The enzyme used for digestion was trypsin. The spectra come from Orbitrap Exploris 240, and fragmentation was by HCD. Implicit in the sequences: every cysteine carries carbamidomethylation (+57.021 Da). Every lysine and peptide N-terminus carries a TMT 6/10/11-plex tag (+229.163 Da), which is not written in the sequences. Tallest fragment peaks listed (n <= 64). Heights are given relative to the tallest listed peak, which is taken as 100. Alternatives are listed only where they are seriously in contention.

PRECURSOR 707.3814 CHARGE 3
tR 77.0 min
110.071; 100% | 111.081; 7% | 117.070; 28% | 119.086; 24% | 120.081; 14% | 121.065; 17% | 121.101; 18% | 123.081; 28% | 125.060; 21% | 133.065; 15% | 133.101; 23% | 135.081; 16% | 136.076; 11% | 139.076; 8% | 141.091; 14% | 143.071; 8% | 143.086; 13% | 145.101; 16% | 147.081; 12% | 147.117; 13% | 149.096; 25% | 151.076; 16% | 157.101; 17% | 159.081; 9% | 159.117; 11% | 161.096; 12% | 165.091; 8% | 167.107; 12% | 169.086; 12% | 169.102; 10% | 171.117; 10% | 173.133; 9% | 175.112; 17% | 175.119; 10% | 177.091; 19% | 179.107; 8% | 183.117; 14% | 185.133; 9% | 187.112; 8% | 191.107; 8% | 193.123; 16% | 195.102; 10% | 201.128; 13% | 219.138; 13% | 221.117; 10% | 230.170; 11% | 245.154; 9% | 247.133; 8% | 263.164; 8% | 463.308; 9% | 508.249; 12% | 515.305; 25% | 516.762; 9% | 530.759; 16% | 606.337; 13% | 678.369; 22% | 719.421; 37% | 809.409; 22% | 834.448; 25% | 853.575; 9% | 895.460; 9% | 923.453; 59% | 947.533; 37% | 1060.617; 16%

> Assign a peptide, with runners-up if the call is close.
VADYMNHLIDIGVAGFR (very strong, 99%)

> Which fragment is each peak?
imm. H 110.071, imm. F 120.081, imm. Y 136.076, y1 175.119, cleaved tag 230.170, b3 515.305, b7++ 530.759, y6 606.337, b4 678.369, y7 719.421, b5 809.409, y8 834.448, a6 895.460, b6 923.453, y9 947.533, y10 1060.617

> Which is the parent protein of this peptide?
Alpha-amylase 1 (Amy1, P00687), residues 194 to 210; the same sequence is also encoded elsewhere (other genes: 4).

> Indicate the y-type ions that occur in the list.
y1, y6, y7, y8, y9 and y10.

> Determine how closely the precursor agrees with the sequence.
The theoretical m/z is 707.3769, which gives an error of +6.4 ppm.

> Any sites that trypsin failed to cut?
Missed cleavages: none.